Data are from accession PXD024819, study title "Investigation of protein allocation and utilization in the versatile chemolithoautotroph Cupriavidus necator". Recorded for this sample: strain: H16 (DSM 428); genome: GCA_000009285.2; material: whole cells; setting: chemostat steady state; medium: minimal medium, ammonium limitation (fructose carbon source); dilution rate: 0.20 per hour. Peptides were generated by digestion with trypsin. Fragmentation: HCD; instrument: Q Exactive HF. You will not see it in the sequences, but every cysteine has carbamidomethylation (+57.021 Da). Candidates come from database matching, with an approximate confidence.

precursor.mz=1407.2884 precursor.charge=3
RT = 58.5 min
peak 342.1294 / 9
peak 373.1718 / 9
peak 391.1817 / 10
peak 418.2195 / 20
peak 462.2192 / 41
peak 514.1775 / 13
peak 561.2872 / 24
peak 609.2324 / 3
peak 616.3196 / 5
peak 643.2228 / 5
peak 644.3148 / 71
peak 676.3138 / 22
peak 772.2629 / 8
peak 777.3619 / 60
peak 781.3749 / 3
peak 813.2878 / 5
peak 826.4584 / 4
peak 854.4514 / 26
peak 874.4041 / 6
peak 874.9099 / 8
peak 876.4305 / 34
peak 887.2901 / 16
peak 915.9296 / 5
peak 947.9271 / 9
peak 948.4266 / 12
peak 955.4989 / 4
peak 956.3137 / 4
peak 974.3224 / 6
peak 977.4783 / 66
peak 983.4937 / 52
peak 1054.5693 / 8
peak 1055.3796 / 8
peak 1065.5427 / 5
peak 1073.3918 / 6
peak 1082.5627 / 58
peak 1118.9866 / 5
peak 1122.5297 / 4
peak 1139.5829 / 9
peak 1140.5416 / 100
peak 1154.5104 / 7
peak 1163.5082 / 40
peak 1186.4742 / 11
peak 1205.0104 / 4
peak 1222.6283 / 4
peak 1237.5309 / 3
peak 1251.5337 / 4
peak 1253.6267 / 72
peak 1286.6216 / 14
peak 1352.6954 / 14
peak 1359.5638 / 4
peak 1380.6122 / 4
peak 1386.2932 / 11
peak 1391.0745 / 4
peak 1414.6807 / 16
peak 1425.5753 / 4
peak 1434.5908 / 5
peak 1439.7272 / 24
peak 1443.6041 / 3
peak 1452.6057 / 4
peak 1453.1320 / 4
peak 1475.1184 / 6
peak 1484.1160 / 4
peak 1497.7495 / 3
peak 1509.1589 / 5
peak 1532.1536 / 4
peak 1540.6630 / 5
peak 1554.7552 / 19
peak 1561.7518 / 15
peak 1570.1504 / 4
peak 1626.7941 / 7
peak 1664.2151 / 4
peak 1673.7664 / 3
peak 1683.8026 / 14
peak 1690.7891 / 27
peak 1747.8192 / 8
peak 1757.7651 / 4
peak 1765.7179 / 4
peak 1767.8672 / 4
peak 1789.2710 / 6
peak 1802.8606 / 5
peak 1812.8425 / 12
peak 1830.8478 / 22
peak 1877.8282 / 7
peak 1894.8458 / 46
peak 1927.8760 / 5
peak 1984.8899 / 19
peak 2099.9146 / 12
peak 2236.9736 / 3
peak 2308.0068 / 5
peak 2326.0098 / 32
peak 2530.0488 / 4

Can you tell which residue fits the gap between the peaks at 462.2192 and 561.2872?
They sit 99.0680 apart, and that matches valine (V) (residue mass 99.0684).

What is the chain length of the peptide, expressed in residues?
37 amino acid residues.

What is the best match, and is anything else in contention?
NRFPEPLEVGM[Oxidation]QFEGM[Oxidation]PEDGDEEDSVIYTVTDVAEDK
Assignment confidence: 99%
Next best: n/a

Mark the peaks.
int. PED	342.1294
y3-18	373.1718
y3	391.1817
b3	418.2195
y4	462.2192
int. PEDGD	514.1775
y5	561.2872
a5	616.3196
int. PEDGDE	643.2228
b5	644.3148
y6	676.3138
y7	777.3619
b13^2	781.3749
a7	826.4584
b7	854.4514
b15^2	874.4041
b15^2 iso1	874.9099
y8	876.4305
b16^2	947.9271
b16^2 iso1	948.4266
a8	955.4989
y9	977.4783
b8	983.4937
a9	1054.5693
b9-17	1065.5427
b9	1082.5627
y10-18	1122.5297
b10	1139.5829
y10	1140.5416
y21-18^2	1154.5104
y21^2	1163.5082
b11-64	1222.6283
y11	1253.6267
b11	1286.6216
y12	1352.6954
b24^2	1391.0745
b12	1414.6807
b25-18^2	1425.5753
b25^2	1434.5908
y13	1439.7272
b26-18^2	1475.1184
b26^2	1484.1160
b13-64	1497.7495
b27-17^2	1532.1536
b27^2	1540.6630
y14	1554.7552
b13	1561.7518
b14-64	1626.7941
b29-17^2	1664.2151
b14-17	1673.7664
y15	1683.8026
b14	1690.7891
b15	1747.8192
y16	1812.8425
b16-64	1830.8478
b16-17	1877.8282
b16	1894.8458
y17	1927.8760
y18	1984.8899
y19	2099.9146
y21-18	2308.0068
y21	2326.0098
y23	2530.0488

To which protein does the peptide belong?
peptidylprolyl isomerase (slpA, Q0KCC2), residues 90 to 126; it is shared, with other genes numbering 1.